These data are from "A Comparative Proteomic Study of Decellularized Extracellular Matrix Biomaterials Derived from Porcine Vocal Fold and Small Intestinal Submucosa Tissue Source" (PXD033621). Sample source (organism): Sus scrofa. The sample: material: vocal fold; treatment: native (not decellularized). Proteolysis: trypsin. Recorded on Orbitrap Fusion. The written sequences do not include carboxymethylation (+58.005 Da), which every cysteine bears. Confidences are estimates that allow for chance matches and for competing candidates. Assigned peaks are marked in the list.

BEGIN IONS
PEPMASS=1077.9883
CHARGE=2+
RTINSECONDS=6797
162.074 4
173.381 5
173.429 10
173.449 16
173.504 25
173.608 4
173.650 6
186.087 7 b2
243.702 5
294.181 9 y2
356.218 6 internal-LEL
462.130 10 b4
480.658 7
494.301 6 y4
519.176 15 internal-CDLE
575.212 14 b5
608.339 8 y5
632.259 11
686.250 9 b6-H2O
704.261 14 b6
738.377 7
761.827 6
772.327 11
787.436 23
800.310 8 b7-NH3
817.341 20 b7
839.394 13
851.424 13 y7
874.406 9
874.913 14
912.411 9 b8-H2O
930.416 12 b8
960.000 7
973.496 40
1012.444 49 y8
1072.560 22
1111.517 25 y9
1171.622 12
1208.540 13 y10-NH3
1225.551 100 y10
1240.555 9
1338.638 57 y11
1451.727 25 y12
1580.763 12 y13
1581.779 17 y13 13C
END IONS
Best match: GQCDLELINVCNENSLFK [confident]
PTMs: only the fixed ones
Chemical formula: C90H143N23O34S2
Calculated mass: 2153.9609 Da
Intensity explained: 63%
Bonds covered: 12 of 17
Neutral mass: 2153.962 Da